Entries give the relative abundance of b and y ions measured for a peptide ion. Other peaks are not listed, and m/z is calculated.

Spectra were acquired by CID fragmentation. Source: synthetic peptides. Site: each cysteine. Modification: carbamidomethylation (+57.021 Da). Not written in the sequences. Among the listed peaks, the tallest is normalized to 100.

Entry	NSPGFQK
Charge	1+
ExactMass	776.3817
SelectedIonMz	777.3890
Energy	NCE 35
Peak m/z,abundance,label
275.171,2,y2
422.240,2,y3
479.261,2,y4
503.225,2,b5
576.314,100,y5
631.283,5,b6
663.346,7,y6
//

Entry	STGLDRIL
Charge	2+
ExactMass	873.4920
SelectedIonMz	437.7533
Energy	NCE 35
Peak m/z,abundance,label
132.102,4,y1
189.087,33,b2
245.186,2,y2
246.108,10,b3
343.713,6,y6^2+
359.193,29,b4
372.206,14,b7^2+
394.237,6,y7^2+
401.287,6,y3
474.219,4,b5
516.314,39,y4
629.398,10,y5
630.321,18,b6
686.420,100,y6
743.405,57,b7
//

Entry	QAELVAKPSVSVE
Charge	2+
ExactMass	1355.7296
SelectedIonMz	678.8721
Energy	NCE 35
Peak m/z,abundance,label
200.103,2,b2
247.129,6,y2
329.146,10,b3
334.161,8,y3
433.229,3,y4
442.230,14,b4
512.295,3,b10^2+
514.803,2,y10^2+
520.261,1,y5
541.298,42,b5
555.811,9,b11^2+
579.324,5,y11^2+
605.346,11,b12^2+
612.335,64,b6
614.843,3,y12^2+
617.314,73,y6
740.430,30,b7
745.409,47,y7
816.446,100,y8
915.515,49,y9
924.515,3,b9
1023.583,29,b10
1028.599,22,y10
1110.615,17,b11
1157.641,15,y11
1209.684,4,b12
//

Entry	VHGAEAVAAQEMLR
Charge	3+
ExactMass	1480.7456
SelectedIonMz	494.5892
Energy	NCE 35
Peak m/z,abundance,label
175.119,16,y1
183.100,1,b4^2+
237.135,5,b2
247.622,1,b5^2+
274.647,3,y4^2+
283.140,4,b6^2+
288.203,20,y2
332.674,23,b7^2+
338.676,24,y5^2+
365.193,4,b4
368.193,75,b8^2+
374.195,32,y6^2+
403.711,100,b9^2+
409.713,43,y7^2+
419.243,44,y3
459.247,10,y8^2+
467.741,35,b10^2+
532.262,52,b11^2+
548.286,75,y4
559.287,5,y10^2+
565.273,32,b6
594.806,1,y11^2+
597.782,28,b12^2+
623.316,9,y12^2+
654.324,29,b13^2+
664.341,57,b7
676.345,76,y5
691.846,4,y13^2+
735.378,39,b8
747.382,34,y6
806.416,13,b9
818.419,23,y7
//

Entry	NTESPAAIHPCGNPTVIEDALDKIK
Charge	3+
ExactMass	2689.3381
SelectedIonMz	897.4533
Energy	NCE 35
Peak m/z,abundance,label
345.140,2,b3
388.292,6,y3
432.173,3,b4
503.319,2,y4
572.335,1,y10^2+
600.262,1,b6
616.403,2,y5
671.299,8,b7
675.299,1,b13^2+
687.440,8,y6
723.825,2,b14^2+
756.917,4,y14^2+
774.349,2,b15^2+
784.384,6,b8
802.467,7,y7
823.883,2,b16^2+
836.932,4,y15^2+
880.425,12,b17^2+
885.459,21,y16^2+
921.442,8,b9
931.509,9,y8
944.947,11,b18^2+
953.988,29,y17^2+
1002.460,3,b19^2+
1010.530,14,y18^2+
1018.495,2,b10
1037.979,3,b20^2+
1044.594,14,y9
1046.049,13,y19^2+
1081.567,7,y20^2+
1094.521,2,b21^2+
1130.094,100,y21^2+
1143.662,8,y10
1152.034,3,b22^2+
1173.610,66,y22^2+
1216.082,3,b23^2+
1238.131,43,y23^2+
1244.710,2,y11
1272.624,8,b24^2+
1288.655,2,y24^2+
1341.762,4,y12
1349.590,3,b13
1512.827,1,y14
1769.910,3,y16
//

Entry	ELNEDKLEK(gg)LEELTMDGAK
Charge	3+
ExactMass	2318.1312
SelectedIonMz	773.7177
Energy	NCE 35
Peak m/z,abundance,label
243.134,10,b2
261.123,4,y5^2+
275.171,16,y3
357.177,8,b3
368.189,1,y7^2+
390.198,14,y4
421.716,1,b7^2+
432.710,2,y8^2+
486.219,14,b4
497.232,4,y9^2+
521.239,38,y5
553.774,3,y10^2+
601.246,5,b5
607.307,22,b9^2+
622.286,100,y6
663.849,22,b10^2+
674.842,25,y11^2+
728.370,48,b11^2+
729.341,41,b6
735.371,72,y7
739.364,10,y12^2+
792.891,9,b12^2+
795.906,8,y13^2+
842.425,14,b7
849.433,34,b13^2+
859.953,8,y14^2+
864.413,95,y8
899.957,24,b14^2+
917.467,18,y15^2+
965.477,9,b15^2+
971.468,34,b8
981.988,15,y16^2+
993.456,76,y9
1022.991,21,b16^2+
1039.010,79,y17^2+
1051.502,7,b17^2+
1087.020,6,b18^2+
1095.552,4,y18^2+
1106.540,27,y10
1213.606,10,b9
1326.690,2,b10
1348.678,1,y11
1455.733,2,b11
//

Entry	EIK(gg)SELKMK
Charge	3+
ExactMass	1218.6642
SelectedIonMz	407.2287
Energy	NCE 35
Peak m/z,abundance,label
147.113,16,y1
243.134,10,b2
260.170,100,y4^2+
278.153,9,y2
324.691,3,y5^2+
351.177,5,b5^2+
368.207,57,y6^2+
406.248,8,y3
407.719,3,b6^2+
471.766,12,b7^2+
485.272,5,b3
489.276,89,y7^2+
519.332,21,y4
537.287,27,b8^2+
572.304,12,b4
648.375,3,y5
701.346,3,b5
735.407,2,y6
942.525,1,b7
//

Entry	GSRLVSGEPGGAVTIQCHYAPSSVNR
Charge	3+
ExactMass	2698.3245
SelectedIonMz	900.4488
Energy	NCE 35
Peak m/z,abundance,label
289.162,1,y2
300.677,2,b6^2+
301.162,4,b3
388.230,2,y3
393.709,3,b8^2+
414.246,3,b4
447.227,2,y8^2+
470.746,2,b10^2+
475.262,4,y4
499.257,8,b11^2+
513.314,5,b5
515.757,7,y9^2+
534.775,11,b12^2+
562.294,4,y5
584.309,7,b13^2+
595.772,11,y10^2+
600.346,8,b6
634.833,5,b14^2+
657.368,4,b7
659.347,100,y6
691.375,5,b15^2+
716.344,16,y12^2+
730.384,87,y7
755.405,9,b16^2+
766.867,5,y13^2+
786.410,53,b8
816.402,9,y14^2+
835.420,13,b17^2+
851.920,8,y15^2+
880.431,15,y16^2+
883.463,20,b9
893.448,36,y8
903.949,4,b18^2+
940.485,9,b10
957.468,40,y18^2+
985.481,74,b19^2+
997.506,8,b11
1021.000,84,b20^2+
1021.989,25,y19^2+
1030.506,32,y9
1050.500,11,y20^2+
1068.543,16,b12
1069.526,5,b21^2+
1094.016,4,y21^2+
1113.042,5,b22^2+
1143.550,5,y22^2+
1156.558,9,b23^2+
1167.612,16,b13
1190.537,30,y10
1200.092,5,y23^2+
1206.092,10,b24^2+
1263.114,5,b25^2+
1268.659,13,b14
1318.596,17,y11
1381.743,14,b15
1431.680,9,y12
1509.802,9,b16
1532.727,8,y13
1669.833,4,b17
//

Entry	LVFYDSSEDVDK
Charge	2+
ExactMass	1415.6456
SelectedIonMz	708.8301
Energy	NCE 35
Peak m/z,abundance,label
213.160,7,b2
262.140,4,y2
360.228,9,b3
361.208,2,y3
476.235,7,y4
523.292,6,b4
602.754,56,y10^2+
605.278,5,y5
638.318,10,b5
652.288,5,y11^2+
692.310,9,y6
725.350,3,b6
779.342,17,y7
812.383,2,b7
894.369,35,y8
941.425,4,b8
1056.452,3,b9
1057.432,38,y9
1155.520,7,b10
1204.500,100,y10
1270.547,5,b11
1303.569,2,y11
//

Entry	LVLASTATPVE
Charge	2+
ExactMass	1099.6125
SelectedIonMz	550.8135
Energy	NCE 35
Peak m/z,abundance,label
213.160,16,b2
247.129,6,y2
326.244,6,b3
344.182,94,y3
397.281,10,b4
445.229,55,y4
484.313,42,b5
516.266,29,y5
585.361,6,b6
617.314,55,y6
656.398,45,b7
704.346,16,y7
757.445,100,b8
775.383,13,y8
854.498,81,b9
888.467,26,y9
953.567,52,b10
//

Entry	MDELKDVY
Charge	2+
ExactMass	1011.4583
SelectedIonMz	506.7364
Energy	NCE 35
Peak m/z,abundance,label
182.081,44,y1
247.075,26,b2
281.150,3,y2
366.665,1,b6^2+
376.117,13,b3
396.177,1,y3
416.199,10,b7^2+
489.201,18,b4
524.271,19,y4
617.296,3,b5
637.356,21,y5
732.323,7,b6
766.398,41,y6
831.392,100,b7
881.425,31,y7
//

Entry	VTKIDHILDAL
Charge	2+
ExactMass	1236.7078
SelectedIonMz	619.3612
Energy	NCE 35
Peak m/z,abundance,label
201.123,4,b2
203.139,4,y2
318.166,4,y3
329.218,3,b3
404.240,5,b7^2+
431.250,6,y4
442.302,8,b4
460.782,6,b8^2+
518.295,69,b9^2+
519.303,24,y9^2+
544.334,19,y5
553.814,100,b10^2+
557.329,12,b5
569.827,12,y10^2+
681.393,12,y6
694.388,13,b6
796.420,11,y7
807.472,31,b7
909.504,13,y8
920.556,32,b8
1035.583,13,b9
1037.599,10,y9
1106.620,4,b10
1138.647,1,y10
//

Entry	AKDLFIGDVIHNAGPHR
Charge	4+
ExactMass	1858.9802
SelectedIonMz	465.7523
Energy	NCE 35
Peak m/z,abundance,label
175.119,1,y1
205.119,1,y3^2+
233.630,1,y4^2+
288.163,1,b5^2+
301.163,2,y8^3+
326.170,1,y6^2+
334.186,5,y9^3+
344.705,2,b6^2+
373.216,8,b7^2+
391.535,28,y11^3+
394.699,14,y7^2+
409.231,5,y3
428.250,10,b4
429.230,25,y12^3+
441.907,1,b12^3+
451.241,27,y8^2+
478.253,2,y13^3+
500.775,15,y9^2+
515.948,2,y14^3+
537.289,1,y5
554.290,1,y15^3+
558.289,33,y10^2+
562.630,2,b16^3+
575.319,50,b5
586.800,100,y11^2+
596.988,1,y16^3+
605.335,2,b11^2+
643.342,28,y12^2+
651.332,2,y6
662.356,2,b12^2+
688.403,7,b6
716.876,1,y13^2+
726.386,2,b14^2+
745.424,2,b7
788.391,1,y7
860.451,3,b8
959.520,1,b9
//